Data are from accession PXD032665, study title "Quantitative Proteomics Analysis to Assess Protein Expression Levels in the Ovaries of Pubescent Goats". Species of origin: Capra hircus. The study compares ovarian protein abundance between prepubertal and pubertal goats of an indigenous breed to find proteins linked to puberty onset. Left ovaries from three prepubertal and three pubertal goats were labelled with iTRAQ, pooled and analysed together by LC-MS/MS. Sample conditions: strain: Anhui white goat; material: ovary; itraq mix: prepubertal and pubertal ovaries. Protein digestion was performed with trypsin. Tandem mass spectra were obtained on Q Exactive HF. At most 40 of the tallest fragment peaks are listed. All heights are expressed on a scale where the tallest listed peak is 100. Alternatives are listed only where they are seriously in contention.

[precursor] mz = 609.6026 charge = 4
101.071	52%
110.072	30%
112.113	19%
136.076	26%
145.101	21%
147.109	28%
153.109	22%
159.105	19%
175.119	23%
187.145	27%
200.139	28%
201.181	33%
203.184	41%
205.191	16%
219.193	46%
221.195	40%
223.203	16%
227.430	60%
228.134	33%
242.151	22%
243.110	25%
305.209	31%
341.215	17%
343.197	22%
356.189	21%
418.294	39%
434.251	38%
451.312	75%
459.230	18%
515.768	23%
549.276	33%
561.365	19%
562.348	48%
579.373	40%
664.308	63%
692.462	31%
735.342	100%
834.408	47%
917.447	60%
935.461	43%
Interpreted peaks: imm Q at 101.071; QV-CO internal at 200.139; QV internal at 228.134; IQ internal at 242.151; tag ion at 305.209; IQV internal at 341.215; TIQ internal at 343.197; LNQ internal at 356.189; b1 at 434.251; y1 at 451.312; b2 at 549.276; y2-H2O at 561.365; y2-NH3 at 562.348; y2 at 579.373; b3 at 664.308; y3 at 692.462; b4 at 735.342; b5 at 834.408; b6-H2O at 917.447; b6 at 935.461
Candidate: (+304.21)-EN(+0.98)DAVTIQVLNQLIQK(+304.21), high
Modified residues: an iTRAQ 8-plex tag on the N-terminus, deamidation on N2 and an iTRAQ 8-plex tag on K16 | Elemental formula: C93[13C]14H183N27[15N]2O34 | Monoisotopic mass: 2434.3893 Da | Error: -3.3 ppm | Matched intensity: 59% | Bonds covered: 9 of 15 | Precursor neutral mass: 2434.381 Da | Residues the ladder does not order: I7-L13